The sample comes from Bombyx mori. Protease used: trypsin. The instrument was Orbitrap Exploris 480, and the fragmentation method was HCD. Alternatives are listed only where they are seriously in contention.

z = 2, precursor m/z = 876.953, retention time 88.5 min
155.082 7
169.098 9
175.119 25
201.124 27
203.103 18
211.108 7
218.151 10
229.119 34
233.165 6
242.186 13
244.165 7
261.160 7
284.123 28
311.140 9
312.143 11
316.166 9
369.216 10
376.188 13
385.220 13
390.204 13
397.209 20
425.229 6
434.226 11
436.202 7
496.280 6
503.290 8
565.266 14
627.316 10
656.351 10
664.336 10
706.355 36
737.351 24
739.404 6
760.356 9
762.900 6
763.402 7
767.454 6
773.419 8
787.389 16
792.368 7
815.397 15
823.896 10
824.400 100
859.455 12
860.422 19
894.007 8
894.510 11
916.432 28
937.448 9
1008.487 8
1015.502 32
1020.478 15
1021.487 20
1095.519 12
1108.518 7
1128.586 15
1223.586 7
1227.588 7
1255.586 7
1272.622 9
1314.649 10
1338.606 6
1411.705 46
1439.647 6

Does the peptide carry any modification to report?
No, none to report.

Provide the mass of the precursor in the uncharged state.
1751.891 Da [(m/z − 1.00728) × 2].

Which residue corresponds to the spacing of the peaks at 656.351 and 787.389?
They sit 131.038 apart, and that matches methionine (M) (residue mass 131.040).

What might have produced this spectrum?
  EVLPGEIVEMSSHGIR 99%

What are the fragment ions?
175.119 (y1), 201.124 (a2), 211.108 (b2-H2O), 229.119 (b2), 284.123 (internal PGE), 397.209 (internal LPGE), 496.280 (b5), 656.351 (y6), 706.355 (y13(2+)), 762.900 (y14(2+)), 763.402 (y14(2+)+i), 787.389 (y7), 916.432 (y8), 1015.502 (y9), 1128.586 (y10), 1314.649 (y12), 1411.705 (y13)
Further peaks fit a co-eluting peptide: LKPAFIKPHGTVTAANASFLTDGASAC[Carbamidomethyl]LVMSEAK [z=4] - 218.151 (y2), 242.186 (b2), 434.226 (y4), 565.266 (y5), 664.336 (y6), 937.448 (y8), 1008.487 (y9), 1095.519 (y10), 1223.586 (y12), 1338.606 (y13), 1439.647 (y14)